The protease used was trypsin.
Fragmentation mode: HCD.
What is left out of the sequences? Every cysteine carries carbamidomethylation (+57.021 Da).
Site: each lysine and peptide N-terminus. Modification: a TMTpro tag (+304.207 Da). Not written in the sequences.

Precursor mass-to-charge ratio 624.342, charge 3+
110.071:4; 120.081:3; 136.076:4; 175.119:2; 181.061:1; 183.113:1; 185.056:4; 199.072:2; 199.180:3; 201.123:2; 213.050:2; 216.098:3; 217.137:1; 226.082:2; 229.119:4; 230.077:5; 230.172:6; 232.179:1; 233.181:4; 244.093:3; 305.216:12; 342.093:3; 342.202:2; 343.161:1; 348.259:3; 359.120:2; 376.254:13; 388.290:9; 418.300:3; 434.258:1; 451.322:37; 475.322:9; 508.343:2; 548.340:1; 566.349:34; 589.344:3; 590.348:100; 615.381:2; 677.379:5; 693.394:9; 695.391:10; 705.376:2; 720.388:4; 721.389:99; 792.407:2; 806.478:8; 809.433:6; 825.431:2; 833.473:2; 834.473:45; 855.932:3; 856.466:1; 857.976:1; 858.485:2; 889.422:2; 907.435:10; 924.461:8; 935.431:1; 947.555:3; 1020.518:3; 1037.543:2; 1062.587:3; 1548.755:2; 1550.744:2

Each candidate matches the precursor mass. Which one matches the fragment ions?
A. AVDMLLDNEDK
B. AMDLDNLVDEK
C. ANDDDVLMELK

(A)
How many b and y ions does each candidate match? 13 for A, 3 for B and 2 for C.

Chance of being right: 0.99
Ion assignments: 451.322 y1, 566.349 y2, 695.391 y3, 809.433 y4, 924.461 y5, 1037.543 y6, 376.254 b1, 475.322 b2, 590.348 b3, 721.389 b4, 834.473 b5, 947.555 b6, 1062.587 b7, 548.340 y2-H2O, 677.379 y3-H2O, 792.407 y4-NH3, 907.435 y5-NH3, 1020.518 y6-NH3, 348.259 a1, 693.394 a4, 806.478 a5, 201.123 LD-CO internal, 216.098 NE-CO internal, 226.082 NE-H2O internal, 229.119 LD internal, 230.077 DN internal, 244.093 NE internal, 342.202 LLD internal, 343.161 LDN internal, 359.120 DNE internal, 305.216 intact tag